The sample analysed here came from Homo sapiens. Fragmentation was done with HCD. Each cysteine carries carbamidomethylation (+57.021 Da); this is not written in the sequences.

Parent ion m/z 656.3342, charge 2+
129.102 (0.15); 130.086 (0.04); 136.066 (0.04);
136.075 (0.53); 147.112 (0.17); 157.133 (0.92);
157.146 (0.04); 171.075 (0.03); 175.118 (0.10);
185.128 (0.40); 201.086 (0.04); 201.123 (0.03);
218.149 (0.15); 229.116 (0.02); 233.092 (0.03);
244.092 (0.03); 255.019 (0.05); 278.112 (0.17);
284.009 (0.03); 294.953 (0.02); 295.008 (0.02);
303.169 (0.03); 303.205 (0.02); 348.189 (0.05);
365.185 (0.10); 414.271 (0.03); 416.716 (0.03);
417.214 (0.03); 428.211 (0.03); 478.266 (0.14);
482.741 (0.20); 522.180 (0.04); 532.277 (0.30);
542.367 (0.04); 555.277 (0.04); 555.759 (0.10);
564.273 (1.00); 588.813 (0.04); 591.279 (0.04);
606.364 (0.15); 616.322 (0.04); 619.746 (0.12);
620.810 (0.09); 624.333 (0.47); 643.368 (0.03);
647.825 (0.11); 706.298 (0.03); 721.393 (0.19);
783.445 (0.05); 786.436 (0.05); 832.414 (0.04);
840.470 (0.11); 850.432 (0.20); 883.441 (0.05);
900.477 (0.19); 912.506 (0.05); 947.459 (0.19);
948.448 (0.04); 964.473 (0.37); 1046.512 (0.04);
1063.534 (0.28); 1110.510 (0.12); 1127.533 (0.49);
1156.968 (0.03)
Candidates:
#1 AIYNEDKLM(ox)AK (confidence 99%)
Modified residues: oxidation on M9 | Precursor error: -0.1 ppm | Precursor neutral mass: 1310.654 Da
Annotation: y1-H2O = 129.102, y1-NH3 = 130.086, imm(Y) = 136.075, y1 = 147.112, a2 = 157.133, b2 = 185.128, y2-NH3 = 201.123, y2 = 218.149, int NE = 244.092, int YN = 278.112, b3 = 348.189, y3 = 365.185, y4-CH4SO = 414.271, y7-H2O 2+ = 416.716, y7-H2O 2+ isotope = 417.214, y4 = 478.266, y8 2+ = 482.741, int YNED = 522.180, y9-CH4SO 2+ = 532.277, y5-CH4SO = 542.367, y9-NH3 2+ = 555.759, y9 2+ = 564.273, y10-CH4SO 2+ = 588.813, b5 = 591.279, y5 = 606.364, y10 2+ = 620.810, parent-CH4SO 2+ = 624.333, parent-NH3 2+ = 647.825, b6 = 706.298, y6 = 721.393, y7-CH4SO = 786.436, y7-H2O = 832.414, y7 = 850.432, y8-CH4SO = 900.477, y8-NH3 = 947.459, y8 = 964.473, y9-CH4SO = 1063.534, y9-NH3 = 1110.510, y9 = 1127.533